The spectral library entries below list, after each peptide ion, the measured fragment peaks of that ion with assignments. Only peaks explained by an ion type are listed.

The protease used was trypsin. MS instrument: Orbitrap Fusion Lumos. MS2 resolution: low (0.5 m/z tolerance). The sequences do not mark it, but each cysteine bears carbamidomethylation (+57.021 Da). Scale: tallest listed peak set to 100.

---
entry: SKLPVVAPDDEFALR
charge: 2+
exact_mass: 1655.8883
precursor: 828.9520
peakList:
- [175.2, 3, "y1"]
- [216.2, 6, "b2"]
- [270.3, 3, "y2-H2O"]
- [311.3, 8, "b3-H2O"]
- [329.3, 11, "b3"]
- [624.5, 13, "b6"]
- [635.5, 7, "y5"]
- [664.9, 10, "y12++"]
- [721.6, 6, "y13++"]
- [750.5, 6, "y6"]
- [907.6, 5, "b9"]
- [962.6, 45, "y8"]
- [1022.7, 6, "b10"]
- [1033.6, 46, "y9"]
- [1132.6, 37, "y10"]
- [1231.7, 11, "y11"]
- [1328.7, 100, "y12"]
- [1441.8, 7, "y13"]
Confidence: 0.99

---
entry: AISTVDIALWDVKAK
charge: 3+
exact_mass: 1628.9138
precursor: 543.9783
peakList:
- [159.1, 4, "imm W"]
- [328.4, 4, "y3-H2O"]
- [430.5, 5, "y7++"]
- [445.6, 14, "y4"]
- [522.7, 8, "y9++"]
- [560.5, 22, "y5"]
- [569.4, 10, "b6-H2O"]
- [580.0, 11, "y10++"]
- [587.4, 12, "b6"]
- [629.5, 12, "y11++"]
- [680.2, 12, "y12++"]
- [682.5, 8, "b7-H2O"]
- [700.5, 6, "b7"]
- [714.7, 13, "y13-H2O++"]
- [723.8, 76, "y13++"]
- [728.5, 5, "y6-H2O"]
- [746.5, 59, "y6"]
- [753.5, 5, "b8-H2O"]
- [859.6, 54, "y7"]
- [930.6, 100, "y8"]
- [1043.7, 29, "y9"]
- [1158.7, 68, "y10"]
- [1257.8, 20, "y11"]
Confidence: 0.99

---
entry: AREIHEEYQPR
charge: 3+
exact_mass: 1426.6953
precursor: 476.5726
peakList:
- [272.2, 19, "y2"]
- [304.1, 34, "b5++"]
- [357.2, 13, "b3"]
- [368.8, 36, "b6++"]
- [400.3, 9, "y3"]
- [433.4, 37, "b7++"]
- [479.9, 18, "y7++"]
- [505.8, 10, "b8-H2O++"]
- [563.3, 55, "y4"]
- [607.4, 39, "b5"]
- [692.3, 56, "y5"]
- [821.4, 100, "y6"]
Confidence: 0.99